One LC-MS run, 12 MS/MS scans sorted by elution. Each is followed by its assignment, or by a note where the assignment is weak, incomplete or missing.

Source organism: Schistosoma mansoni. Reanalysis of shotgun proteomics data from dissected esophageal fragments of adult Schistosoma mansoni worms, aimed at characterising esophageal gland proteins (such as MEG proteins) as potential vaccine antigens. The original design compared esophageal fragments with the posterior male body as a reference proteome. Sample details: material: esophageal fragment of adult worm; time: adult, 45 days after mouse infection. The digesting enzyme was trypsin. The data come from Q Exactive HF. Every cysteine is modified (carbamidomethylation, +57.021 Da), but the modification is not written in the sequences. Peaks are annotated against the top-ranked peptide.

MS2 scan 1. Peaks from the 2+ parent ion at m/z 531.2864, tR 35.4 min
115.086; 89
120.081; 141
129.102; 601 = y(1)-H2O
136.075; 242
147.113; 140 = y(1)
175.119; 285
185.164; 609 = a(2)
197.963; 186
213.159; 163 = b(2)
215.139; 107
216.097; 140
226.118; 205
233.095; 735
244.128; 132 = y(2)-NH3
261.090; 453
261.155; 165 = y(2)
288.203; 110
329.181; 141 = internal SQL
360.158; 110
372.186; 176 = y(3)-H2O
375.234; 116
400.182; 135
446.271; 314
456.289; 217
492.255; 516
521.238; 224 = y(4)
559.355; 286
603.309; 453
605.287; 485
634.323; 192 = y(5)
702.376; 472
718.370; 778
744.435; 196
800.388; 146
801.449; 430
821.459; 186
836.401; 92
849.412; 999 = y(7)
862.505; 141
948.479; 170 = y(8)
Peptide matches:
#1 IVSQLMENK	confident, 99%

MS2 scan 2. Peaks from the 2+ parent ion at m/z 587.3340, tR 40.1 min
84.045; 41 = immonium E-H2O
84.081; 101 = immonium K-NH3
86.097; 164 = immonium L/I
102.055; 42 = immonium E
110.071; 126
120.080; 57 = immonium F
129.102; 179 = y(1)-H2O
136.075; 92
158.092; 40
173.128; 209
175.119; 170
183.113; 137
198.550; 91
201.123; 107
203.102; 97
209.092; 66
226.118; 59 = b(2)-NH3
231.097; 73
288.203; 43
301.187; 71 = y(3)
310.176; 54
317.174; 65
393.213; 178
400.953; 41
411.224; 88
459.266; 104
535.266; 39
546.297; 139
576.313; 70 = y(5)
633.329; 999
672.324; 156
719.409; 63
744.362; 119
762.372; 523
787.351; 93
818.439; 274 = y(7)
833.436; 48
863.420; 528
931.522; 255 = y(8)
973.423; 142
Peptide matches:
#1 NKLEIFQGPK	fairly confident, 90%

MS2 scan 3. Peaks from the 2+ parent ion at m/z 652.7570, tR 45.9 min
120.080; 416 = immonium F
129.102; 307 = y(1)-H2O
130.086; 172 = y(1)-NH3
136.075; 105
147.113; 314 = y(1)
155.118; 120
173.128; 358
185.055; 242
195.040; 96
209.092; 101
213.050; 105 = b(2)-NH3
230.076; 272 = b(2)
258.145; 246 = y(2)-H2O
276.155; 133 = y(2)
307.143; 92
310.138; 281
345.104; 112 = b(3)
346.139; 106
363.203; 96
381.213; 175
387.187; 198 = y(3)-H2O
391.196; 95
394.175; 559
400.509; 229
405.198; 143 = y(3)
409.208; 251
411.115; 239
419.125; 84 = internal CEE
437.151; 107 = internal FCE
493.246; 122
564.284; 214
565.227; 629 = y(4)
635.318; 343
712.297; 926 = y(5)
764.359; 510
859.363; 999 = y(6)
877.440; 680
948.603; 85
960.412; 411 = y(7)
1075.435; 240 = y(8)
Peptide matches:
#1 DNDTFFCEEK	confident, 99%
Probably co-isolated: EPTVLEAAVSCK (2+), giving y(2) (307.143), y(3) (394.175), y(4) (493.246), y(5) (564.284), y(6) (635.318), y(7) (764.359), y(8) (877.440)

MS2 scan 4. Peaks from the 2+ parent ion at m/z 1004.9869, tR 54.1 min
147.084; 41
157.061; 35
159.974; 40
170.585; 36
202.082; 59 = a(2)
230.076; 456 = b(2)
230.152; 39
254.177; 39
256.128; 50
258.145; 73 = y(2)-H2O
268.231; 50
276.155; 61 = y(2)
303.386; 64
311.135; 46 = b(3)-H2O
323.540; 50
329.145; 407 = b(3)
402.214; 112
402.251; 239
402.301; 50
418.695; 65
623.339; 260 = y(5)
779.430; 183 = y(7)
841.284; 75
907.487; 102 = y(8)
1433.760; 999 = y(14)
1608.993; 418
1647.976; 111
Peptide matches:
#1 NDVCSPGGTTIQGVYALEK	fairly confident, 90%

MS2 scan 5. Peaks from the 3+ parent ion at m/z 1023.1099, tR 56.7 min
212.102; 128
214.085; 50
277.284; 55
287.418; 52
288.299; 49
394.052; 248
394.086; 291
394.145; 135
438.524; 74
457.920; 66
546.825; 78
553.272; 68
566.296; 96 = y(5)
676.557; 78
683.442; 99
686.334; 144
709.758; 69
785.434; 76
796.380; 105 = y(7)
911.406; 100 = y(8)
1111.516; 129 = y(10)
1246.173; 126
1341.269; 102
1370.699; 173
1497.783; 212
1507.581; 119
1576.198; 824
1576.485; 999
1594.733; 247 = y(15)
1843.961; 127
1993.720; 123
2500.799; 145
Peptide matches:
#1 TSFM(ox)TISDPSDSSTPNANSSLDETFASNK	tentative, 60%

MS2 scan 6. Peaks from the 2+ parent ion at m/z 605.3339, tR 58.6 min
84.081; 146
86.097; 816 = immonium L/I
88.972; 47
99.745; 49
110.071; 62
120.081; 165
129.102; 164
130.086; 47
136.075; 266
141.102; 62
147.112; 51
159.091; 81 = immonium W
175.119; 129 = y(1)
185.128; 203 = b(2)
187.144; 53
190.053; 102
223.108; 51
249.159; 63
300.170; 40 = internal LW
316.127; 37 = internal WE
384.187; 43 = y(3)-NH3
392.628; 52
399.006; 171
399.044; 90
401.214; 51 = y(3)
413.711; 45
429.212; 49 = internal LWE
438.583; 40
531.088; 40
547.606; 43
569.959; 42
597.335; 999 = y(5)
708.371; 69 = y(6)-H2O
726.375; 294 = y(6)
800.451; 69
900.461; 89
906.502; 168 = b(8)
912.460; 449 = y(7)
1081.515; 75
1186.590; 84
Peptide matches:
#1 LALWEPVPER	confident, 99%

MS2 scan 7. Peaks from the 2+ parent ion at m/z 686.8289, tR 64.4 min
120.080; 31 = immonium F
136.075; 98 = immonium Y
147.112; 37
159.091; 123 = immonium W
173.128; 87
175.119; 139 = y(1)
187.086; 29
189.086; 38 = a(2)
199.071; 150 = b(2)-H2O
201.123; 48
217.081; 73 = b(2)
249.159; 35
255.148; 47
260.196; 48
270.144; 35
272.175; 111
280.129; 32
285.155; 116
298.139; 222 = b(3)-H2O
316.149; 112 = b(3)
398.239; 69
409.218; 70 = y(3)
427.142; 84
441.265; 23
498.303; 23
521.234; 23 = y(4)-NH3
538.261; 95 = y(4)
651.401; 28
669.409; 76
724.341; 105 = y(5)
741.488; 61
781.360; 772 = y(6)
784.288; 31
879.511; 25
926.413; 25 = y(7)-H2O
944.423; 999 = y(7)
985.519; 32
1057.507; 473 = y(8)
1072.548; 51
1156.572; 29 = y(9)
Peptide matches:
#1 ESVLYGWEFSR	confident, 99%

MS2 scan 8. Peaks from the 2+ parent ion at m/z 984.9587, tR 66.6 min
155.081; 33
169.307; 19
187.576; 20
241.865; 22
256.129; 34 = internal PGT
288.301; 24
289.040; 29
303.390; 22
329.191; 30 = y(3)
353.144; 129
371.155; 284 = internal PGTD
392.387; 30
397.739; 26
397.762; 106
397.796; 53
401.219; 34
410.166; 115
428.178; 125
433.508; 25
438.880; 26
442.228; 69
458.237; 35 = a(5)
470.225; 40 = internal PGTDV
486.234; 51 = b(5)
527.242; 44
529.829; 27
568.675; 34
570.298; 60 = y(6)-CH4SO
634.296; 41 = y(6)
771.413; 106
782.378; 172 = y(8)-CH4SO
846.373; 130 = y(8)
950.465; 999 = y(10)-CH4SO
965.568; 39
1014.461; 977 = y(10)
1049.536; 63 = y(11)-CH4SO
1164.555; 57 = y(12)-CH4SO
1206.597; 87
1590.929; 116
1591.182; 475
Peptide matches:
#1 (pyro)-QGFLGPGTDVPAPDM(ox)GTGPR	fairly confident, 90%

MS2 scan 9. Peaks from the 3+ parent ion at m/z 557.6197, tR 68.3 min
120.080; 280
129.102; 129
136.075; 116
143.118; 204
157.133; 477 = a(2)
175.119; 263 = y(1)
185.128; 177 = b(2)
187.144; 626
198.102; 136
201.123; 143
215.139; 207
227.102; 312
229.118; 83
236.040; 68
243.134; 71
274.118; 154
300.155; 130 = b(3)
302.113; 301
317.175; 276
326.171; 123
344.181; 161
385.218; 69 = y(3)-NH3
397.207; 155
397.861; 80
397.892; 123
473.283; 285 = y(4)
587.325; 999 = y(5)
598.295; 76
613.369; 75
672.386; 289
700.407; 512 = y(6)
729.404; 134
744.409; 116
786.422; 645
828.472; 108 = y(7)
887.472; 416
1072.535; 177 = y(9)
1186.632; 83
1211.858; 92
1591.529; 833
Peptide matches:
#1 AIDWLDEQINANIR	confident, 99%
Probably co-isolated: TIELPEVTGGPTWIR (3+), giving b(2) (215.139), b(3) (344.181), y(5) (672.386), y(6) (729.404), y(7) (786.422), y(8) (887.472)

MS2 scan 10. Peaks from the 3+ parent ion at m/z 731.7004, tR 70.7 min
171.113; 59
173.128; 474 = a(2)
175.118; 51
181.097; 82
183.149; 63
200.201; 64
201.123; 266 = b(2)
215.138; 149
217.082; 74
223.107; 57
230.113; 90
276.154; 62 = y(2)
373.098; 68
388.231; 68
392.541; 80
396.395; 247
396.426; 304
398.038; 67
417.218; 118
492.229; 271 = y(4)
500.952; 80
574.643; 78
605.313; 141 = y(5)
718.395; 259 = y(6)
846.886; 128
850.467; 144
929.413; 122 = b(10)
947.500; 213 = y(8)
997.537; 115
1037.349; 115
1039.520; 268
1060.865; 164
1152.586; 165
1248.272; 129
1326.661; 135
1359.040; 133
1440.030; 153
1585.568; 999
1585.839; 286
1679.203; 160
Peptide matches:
#1 TVSGPDTVGDLGFTQLISEEK	fairly confident, 90%

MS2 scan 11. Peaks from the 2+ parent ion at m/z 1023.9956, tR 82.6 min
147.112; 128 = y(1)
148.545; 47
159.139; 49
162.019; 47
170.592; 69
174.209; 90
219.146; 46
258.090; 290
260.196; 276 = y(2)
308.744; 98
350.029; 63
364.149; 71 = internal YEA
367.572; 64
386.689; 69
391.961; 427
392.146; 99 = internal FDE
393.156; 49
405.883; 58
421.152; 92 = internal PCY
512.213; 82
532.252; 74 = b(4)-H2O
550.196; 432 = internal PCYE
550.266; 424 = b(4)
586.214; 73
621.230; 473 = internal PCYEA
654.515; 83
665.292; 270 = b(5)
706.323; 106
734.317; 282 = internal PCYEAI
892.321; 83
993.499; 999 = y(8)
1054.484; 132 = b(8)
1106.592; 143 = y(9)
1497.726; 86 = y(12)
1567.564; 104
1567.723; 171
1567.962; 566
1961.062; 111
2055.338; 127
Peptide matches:
#1 (pyro)-QYKFDEFLPCYEAILK	fairly confident, 90%

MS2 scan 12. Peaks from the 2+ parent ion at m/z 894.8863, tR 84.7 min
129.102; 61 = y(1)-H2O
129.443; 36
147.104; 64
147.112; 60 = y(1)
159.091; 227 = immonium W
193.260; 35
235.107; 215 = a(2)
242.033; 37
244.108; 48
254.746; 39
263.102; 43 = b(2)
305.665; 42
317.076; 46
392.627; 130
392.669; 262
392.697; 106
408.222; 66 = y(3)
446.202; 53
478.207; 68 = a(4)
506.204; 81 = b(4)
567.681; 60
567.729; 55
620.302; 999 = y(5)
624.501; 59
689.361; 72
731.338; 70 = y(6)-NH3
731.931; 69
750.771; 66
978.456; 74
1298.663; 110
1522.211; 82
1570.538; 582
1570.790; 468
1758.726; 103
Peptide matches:
#1 DFGWDCIFQPDNFK	fairly confident, 90%